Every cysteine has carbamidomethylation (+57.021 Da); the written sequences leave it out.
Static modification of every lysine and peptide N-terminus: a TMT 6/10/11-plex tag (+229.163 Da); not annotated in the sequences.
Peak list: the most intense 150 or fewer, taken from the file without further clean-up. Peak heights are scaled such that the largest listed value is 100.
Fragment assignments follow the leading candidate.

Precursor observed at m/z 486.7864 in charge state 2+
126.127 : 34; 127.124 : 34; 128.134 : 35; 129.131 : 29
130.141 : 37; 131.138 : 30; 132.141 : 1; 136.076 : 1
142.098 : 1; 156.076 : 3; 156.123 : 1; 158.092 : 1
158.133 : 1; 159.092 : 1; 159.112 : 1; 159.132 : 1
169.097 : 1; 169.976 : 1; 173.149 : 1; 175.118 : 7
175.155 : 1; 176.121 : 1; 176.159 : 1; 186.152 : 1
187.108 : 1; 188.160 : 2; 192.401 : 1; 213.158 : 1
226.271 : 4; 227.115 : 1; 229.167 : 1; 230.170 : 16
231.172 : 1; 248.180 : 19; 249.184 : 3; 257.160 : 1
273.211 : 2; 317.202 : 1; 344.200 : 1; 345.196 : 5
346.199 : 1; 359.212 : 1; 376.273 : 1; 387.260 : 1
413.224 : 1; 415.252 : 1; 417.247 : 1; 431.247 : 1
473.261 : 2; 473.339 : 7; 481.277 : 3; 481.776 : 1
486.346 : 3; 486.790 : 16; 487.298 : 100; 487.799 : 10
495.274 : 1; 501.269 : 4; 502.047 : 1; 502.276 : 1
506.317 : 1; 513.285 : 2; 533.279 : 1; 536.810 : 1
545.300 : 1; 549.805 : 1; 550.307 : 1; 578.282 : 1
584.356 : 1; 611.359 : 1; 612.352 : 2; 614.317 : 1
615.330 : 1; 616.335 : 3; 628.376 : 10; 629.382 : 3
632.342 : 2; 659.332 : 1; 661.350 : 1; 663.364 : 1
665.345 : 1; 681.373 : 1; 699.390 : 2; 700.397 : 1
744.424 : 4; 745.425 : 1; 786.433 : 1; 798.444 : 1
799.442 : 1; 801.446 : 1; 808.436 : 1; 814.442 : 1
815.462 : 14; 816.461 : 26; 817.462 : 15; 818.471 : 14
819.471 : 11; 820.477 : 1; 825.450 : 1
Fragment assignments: 175.12 -> y_1 +R; 628.38 -> y_6; 345.20 -> b_1 +D; 513.29 -> b_3 +PA; 612.35 -> b_4 +V; 699.39 -> b_5 +S; 158.09 -> y_1-NH3; 257.16 -> y_2-NH3; 495.27 -> b_3-H2O; 681.37 -> b_5-H2O; 317.20 -> a_1; 584.36 -> a_4; 230.17 -> cleaved tag; 126.13 -> reporter; 127.12 -> reporter; 128.13 -> reporter; 129.13 -> reporter; 130.14 -> reporter; 131.14 -> reporter; 132.14 -> reporter isotope; 176.12 -> y_1 isotope; 231.17 -> cleaved tag isotope; 346.20 -> b_1 isotope; 629.38 -> y_6 isotope; 700.40 -> b_5 isotope
Peptide: DPAVSVR
Probability: 0.90
Alternative assignments: none
Formula: C39[13C]4H74N11[15N]O13
Calculated monoisotopic mass: 971.5603 Da
Mass error: -2.1 ppm
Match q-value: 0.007
Source protein: Condensin-2 complex subunit D3 (NCAPD3, P42695)
Residues: 590-596

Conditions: Sample from Homo sapiens. Recorded for this sample: strain: SaOS-2; material: osteosarcoma cells; tmt mix: MST4 overexpression and empty vector control, three replicates each. The digest was prepared with trypsin. Spectra were acquired by HCD fragmentation; the instrument was Orbitrap Fusion.